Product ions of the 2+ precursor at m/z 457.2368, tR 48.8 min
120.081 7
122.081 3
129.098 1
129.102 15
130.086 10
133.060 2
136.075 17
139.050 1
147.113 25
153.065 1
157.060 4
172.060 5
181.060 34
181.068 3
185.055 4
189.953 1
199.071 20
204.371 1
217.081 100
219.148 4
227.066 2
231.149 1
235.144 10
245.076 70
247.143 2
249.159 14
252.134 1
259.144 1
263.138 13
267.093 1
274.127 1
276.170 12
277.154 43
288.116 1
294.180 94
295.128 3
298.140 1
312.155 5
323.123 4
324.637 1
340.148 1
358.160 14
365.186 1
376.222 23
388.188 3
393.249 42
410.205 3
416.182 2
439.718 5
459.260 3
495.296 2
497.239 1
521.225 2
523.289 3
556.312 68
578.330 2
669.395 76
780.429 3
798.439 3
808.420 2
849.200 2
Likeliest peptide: DELYVFK (confidence 99%)
Modified residues: none
Calculated monoisotopic mass: 912.4593 Da
Mass error: -0.3 ppm
Bond coverage: 6 of 6
Order taken from the database: none
Peak identities:
| m/z | ion |
|---|---|
| 120.08 | Imm-F |
| 129.10 | y1-H2O |
| 130.09 | y1-NH3 |
| 136.08 | Imm-Y |
| 147.11 | y1 |
| 217.08 | a2 |
| 219.15 | internal VF-CO |
| 227.07 | b2-H2O |
| 235.14 | internal YV-CO |
| 245.08 | b2 |
| 247.14 | internal VF |
| 263.14 | internal YV |
| 276.17 | y2-H2O |
| 277.15 | y2-NH3 |
| 294.18 | y2 |
| 340.15 | b3-H2O |
| 358.16 | b3 |
| 376.22 | y3-NH3 |
| 393.25 | y3 |
| 410.21 | internal YVF |
| 521.23 | b4 |
| 523.29 | internal LYVF |
| 556.31 | y4 |
| 669.40 | y5 |
| 780.43 | y6-H2O |
| 798.44 | y6 |

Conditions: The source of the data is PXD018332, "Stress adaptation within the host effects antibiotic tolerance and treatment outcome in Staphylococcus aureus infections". The sample derives from Staphylococcus aureus. Sample conditions: extract: insoluble protein fraction, trypsin digest. Protease for the digest: trypsin. Run on Q Exactive.